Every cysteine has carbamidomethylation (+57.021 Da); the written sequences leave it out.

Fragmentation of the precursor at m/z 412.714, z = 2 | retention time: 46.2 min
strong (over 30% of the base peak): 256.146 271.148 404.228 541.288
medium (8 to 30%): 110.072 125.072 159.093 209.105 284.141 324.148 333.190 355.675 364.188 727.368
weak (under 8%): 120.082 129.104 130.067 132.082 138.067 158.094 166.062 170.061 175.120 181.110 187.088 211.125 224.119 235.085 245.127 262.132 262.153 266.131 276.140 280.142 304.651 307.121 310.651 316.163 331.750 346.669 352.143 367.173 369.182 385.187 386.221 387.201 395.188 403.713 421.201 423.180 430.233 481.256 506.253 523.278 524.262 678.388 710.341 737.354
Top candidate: PWHAASR
Conf.: very strong, 99%
PTMs: none
Calculated monoisotopic mass: 823.4089 Da
Intensity explained: 83%
Bonds covered: 6 of 6
Protein's organism: Homo sapiens
Residues whose order the peaks leave open: none
Assignments:
175.120 y1
262.153 y2
333.190 y3
404.228 y4
541.288 y5
271.148 y5^2+
727.368 y6
364.188 y6^2+
284.141 b2
421.201 b3
158.094 y1-17
245.127 y2-17
316.163 y3-17
386.221 y4-18
387.201 y4-17
523.278 y5-18
524.262 y5-17
710.341 y6-17
355.675 y6-17^2+
266.131 b2-18
256.146 a2
403.713 precursor-18^2+
181.110 internal HA-28
209.105 internal HA
280.142 internal HAA
324.148 internal WH
367.173 internal HAAS
395.188 internal WHA
110.072 immonium H
159.093 immonium W

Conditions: In terms of species, the sample is from Homo sapiens. Peptides were fragmented with HCD.